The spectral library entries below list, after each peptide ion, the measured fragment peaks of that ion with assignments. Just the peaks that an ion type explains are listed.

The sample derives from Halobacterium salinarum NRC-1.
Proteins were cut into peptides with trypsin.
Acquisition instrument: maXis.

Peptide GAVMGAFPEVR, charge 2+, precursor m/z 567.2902
257.160 7 y2-NH3
483.257 7 y4-NH3
500.284 14 y4
558.282 7 p-H2O^2+
647.354 14 y5
718.390 8 y6
775.409 100 y7
888.439 4 y8-H2O
906.444 20 y8
1005.527 7 y9
Estimated probability: 0.99

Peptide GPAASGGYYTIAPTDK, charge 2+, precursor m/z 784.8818
262.140 10 y2
314.135 7 int. PTD
460.238 28 y4
513.261 5 y5-H2O
531.279 20 y5
745.409 5 y7
747.358 3 y15-H2O^2+
908.465 5 y8
925.416 3 b10
1255.569 3 y12-NH3
1272.617 11 y12
1343.638 3 y13
1568.763 100 p
Estimated probability: 0.99